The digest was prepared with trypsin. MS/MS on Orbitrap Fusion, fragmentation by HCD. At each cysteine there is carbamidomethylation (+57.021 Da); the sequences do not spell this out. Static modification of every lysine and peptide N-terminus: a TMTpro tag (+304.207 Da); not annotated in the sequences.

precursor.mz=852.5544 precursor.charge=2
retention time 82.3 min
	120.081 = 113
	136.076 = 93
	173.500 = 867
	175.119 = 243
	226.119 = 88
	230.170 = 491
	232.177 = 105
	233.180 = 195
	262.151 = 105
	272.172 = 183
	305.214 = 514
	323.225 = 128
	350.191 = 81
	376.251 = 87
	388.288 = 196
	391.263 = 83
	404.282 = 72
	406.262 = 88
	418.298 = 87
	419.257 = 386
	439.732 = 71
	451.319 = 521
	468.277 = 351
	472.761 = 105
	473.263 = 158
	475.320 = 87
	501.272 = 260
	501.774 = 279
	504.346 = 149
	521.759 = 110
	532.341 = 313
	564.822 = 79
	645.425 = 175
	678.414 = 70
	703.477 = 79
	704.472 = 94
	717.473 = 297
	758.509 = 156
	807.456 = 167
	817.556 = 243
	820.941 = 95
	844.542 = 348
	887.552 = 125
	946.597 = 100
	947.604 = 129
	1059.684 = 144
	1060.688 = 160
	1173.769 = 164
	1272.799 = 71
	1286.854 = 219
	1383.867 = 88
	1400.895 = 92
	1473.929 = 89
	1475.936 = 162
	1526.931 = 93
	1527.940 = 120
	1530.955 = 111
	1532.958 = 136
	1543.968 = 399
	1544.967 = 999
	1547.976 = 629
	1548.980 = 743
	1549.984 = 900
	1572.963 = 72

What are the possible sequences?
NLILELKPR (99%)

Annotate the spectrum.
175.119 is y1, 272.172 is y2, 305.214 is whole tag, 391.263 is a1, 419.257 is b1, 504.346 is a2, 532.341 is b2, 645.425 is b3, 704.472 is y3, 758.509 is b4, 817.556 is y4, 887.552 is b5, 946.597 is y5, 1059.684 is y6, 1060.688 is y6 isotope

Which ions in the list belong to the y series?
y1, y2, y3, y4, y5 and y6.

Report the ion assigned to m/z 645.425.
m/z 645.425 represents b3, namely the first 3 residues (NLI), charge 1+.

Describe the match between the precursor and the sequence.
theoretical_mz=852.5550; error=-0.7 ppm.

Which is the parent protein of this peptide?
Unconventional myosin-Va (Myo5a, Q9QYF3), residues 1463 to 1471.